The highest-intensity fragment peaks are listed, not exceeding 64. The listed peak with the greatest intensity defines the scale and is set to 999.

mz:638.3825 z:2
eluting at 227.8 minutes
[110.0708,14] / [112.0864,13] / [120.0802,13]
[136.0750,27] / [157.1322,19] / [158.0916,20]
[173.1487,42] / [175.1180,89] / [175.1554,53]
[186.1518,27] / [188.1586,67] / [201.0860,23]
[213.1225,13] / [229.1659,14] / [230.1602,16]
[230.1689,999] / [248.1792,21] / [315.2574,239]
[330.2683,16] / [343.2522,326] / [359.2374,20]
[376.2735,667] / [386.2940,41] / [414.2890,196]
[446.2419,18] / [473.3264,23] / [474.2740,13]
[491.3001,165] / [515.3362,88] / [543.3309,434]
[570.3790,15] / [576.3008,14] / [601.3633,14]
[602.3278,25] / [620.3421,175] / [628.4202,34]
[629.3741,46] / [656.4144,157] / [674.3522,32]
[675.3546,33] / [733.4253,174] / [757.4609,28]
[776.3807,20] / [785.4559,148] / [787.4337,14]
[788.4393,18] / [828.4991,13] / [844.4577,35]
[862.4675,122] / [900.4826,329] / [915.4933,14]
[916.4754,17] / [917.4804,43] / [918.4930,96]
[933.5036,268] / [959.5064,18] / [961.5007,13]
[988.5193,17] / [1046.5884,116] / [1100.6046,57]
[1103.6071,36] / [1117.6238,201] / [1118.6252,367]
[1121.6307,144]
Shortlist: {"[TMT6plex]-LAEIEDK[TMT6plex]": "99%"}
Mods: a TMT 6/10/11-plex tag on the N-terminus and a TMT 6/10/11-plex tag on K7
Molecular formula: C51[13C]8H100N10[15N]2O18
Error: +1.3 ppm
Bonds covered: 6 of 6
Species: Chlamydomonas reinhardtii
Order not fixed by the main ion series: none
Fragment annotation: 201.0860 [internal AE]; 230.1689 [intact tag]; 315.2574 [a1]; 343.2522 [b1]; 376.2735 [y1]; 386.2940 [a2]; 414.2890 [b2]; 474.2740 [y2-NH3]; 491.3001 [y2]; 515.3362 [a3]; 543.3309 [b3]; 602.3278 [y3-H2O]; 620.3421 [y3]; 628.4202 [a4]; 629.3741 [parent-H2O++]; 656.4144 [b4]; 733.4253 [y4]; 757.4609 [a5]; 785.4559 [b5]; 844.4577 [y5-H2O]; 862.4675 [y5]; 900.4826 [b6]; 915.4933 [y6-H2O]; 916.4754 [y6-NH3]; 933.5036 [y6]

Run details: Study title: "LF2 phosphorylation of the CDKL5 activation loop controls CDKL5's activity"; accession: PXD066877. Derived from Chlamydomonas reinhardtii. Recorded for this sample: method: TMT 6-plex, Q Exactive Plus. Proteolysis: trypsin. Fragmentation: HCD.